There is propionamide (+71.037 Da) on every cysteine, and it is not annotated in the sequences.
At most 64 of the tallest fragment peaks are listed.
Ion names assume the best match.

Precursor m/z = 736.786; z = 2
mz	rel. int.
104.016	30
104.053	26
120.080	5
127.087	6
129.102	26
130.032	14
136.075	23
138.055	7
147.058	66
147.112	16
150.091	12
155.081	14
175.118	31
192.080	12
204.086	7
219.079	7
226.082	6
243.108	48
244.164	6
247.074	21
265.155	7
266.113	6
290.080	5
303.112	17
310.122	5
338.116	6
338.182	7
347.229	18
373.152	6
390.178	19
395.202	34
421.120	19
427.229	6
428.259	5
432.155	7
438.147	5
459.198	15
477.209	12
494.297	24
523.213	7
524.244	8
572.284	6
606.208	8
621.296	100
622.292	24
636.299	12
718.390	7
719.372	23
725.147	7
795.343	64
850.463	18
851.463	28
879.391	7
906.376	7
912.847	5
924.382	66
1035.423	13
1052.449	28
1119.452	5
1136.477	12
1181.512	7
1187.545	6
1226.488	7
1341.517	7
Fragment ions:
175.118	y1
338.182	y2
395.202	y3
524.244	y4
621.296	y5
795.343	y6
924.382	y7
1052.449	y8
1226.488	y9
1341.517	y10
247.074	b2
421.120	b3
906.376	y7-H2O
1035.423	y8-NH3
219.079	a2
290.080	internal-DC
303.112	internal-CQ
432.155	internal-CQE
104.053	imm(M)
136.075	imm(Y)
ID: MDCQECPEGYR (99%)
PTMs: only the fixed ones; Elemental formula: C58H89N17O22S3; Calculated monoisotopic mass: 1471.5530 Da; Explained intensity: 46%; Order taken from the database: none

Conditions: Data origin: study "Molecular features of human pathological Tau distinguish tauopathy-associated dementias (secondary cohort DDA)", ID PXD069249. Derived from Homo sapiens. Pathological Tau was isolated from post-mortem brain tissue of people with different tauopathies to find disease-specific molecular features. This subset compares progressive supranuclear palsy, corticobasal degeneration and Pick's disease in one brain region (Brodmann area 39). Recorded for this sample: material: brain tissue, Brodmann area 39; extract: sarkosyl-insoluble fraction; clinical group: Pick's disease. Cleavage enzyme: trypsin. Measured on Q Exactive HF (HCD).